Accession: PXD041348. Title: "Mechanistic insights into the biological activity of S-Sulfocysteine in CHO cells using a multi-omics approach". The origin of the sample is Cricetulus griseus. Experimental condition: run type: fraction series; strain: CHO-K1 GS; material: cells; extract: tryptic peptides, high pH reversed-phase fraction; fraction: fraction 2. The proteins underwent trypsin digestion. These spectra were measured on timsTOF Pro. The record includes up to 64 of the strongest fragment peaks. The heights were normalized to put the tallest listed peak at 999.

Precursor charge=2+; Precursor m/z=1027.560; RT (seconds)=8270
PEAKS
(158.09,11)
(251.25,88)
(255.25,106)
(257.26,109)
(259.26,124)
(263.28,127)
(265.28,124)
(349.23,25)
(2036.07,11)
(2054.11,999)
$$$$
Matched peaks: y1-NH3 (158.09), parent (2054.11)
Peptide: (tmtpro)-YISENLIINTDELGR [60%]
Neutral mass: 2053.105 Da